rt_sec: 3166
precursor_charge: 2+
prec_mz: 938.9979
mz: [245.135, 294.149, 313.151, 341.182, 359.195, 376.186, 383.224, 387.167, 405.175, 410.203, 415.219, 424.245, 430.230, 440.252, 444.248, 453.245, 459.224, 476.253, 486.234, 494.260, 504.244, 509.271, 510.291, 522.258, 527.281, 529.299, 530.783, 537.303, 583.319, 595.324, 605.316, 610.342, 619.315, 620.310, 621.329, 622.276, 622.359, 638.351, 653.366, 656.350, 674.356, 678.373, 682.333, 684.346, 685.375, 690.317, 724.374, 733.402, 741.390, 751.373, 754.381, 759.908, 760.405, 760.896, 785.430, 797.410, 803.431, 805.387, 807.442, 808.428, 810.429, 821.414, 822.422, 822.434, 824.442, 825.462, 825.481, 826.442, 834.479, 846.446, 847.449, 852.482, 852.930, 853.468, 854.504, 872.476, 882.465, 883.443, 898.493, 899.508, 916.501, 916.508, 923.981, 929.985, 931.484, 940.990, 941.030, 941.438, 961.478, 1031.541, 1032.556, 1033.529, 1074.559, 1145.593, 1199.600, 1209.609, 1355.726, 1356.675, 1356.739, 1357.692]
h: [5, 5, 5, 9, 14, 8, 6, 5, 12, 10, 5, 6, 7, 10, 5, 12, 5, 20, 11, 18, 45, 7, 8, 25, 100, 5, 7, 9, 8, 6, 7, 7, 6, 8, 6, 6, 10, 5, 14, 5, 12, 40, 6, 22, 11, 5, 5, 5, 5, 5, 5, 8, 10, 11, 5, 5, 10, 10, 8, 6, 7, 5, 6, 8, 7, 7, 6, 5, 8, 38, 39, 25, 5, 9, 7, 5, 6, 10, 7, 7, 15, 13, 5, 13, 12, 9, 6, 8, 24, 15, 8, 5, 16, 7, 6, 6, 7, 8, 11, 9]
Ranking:
- TGVTYPLALDPGADIFAR 99%
Modifications: none; Calculated monoisotopic mass: 1875.9731 Da; Error: +4.4 ppm; Residues whose order the peaks leave open: T1-V3, P11-A13, D14-R18
Fragment assignments:
621.329  y5
846.446  y8
961.478  y9
1074.559  y10
1145.593  y11
1355.726  y13
678.373  y13++
759.908  y14++
810.429  y15++
359.195  b4
522.258  b5
619.315  b6
803.431  b8
916.508  b9
1031.541  b10
674.356  y6-H2O
341.182  b4-H2O
504.244  b5-H2O
785.430  b8-H2O
898.493  b9-H2O
494.260  a5
929.985  p-H2O++
376.186  internal DIF
510.291  internal PLALD
760.405  y14++ M+1
847.449  y8 M+1
1356.739  y13 M+1

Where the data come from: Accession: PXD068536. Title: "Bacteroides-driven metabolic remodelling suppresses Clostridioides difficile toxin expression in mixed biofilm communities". The biological material was derived from Phocaeicola dorei CL02T00C15. The study asks how Bacteroides species change Clostridioides difficile toxin expression in mixed biofilms. Proteomics compares Phocaeicola (Bacteroides) dorei biofilms grown alone with biofilms co-cultured with C. difficile, three biological replicates each. Sample details: strain: CL02T00C15; medium: SAB+ broth. The digesting enzyme was trypsin. Measurements were performed with timsTOF Pro as the instrument.